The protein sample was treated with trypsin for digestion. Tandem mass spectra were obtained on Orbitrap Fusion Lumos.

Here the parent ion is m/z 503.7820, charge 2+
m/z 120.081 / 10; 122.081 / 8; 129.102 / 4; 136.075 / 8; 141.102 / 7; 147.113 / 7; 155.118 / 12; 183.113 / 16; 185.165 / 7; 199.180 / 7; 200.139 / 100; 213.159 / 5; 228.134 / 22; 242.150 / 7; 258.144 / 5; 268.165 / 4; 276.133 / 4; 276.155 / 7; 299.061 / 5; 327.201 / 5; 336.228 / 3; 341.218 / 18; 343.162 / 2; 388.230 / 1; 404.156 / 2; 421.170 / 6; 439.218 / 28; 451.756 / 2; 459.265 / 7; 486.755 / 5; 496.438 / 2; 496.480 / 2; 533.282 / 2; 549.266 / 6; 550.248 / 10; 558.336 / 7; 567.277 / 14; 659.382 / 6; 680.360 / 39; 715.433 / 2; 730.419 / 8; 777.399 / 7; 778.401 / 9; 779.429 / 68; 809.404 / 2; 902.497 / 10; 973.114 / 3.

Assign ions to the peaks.
- a2, 200.139
- y6, 779.429
- y5, 680.360
- y3, 439.218
- b2, 228.134
- internal VIQ, 341.218
- y4, 567.277
- y4-NH3, 550.248
- imm Y, 136.075
- internal IV-CO, 185.165
- internal IQ, 242.150
- y1, 147.113
- y2, 276.155
- y4-H2O, 549.266
- internal QYE, 421.170
- y2-H2O, 258.144
- b3, 327.201
- internal IV, 213.159
- y1-H2O, 129.102

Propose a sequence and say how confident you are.
1) NIVIQYEK [confident]

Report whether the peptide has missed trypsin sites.
No missed cleavages.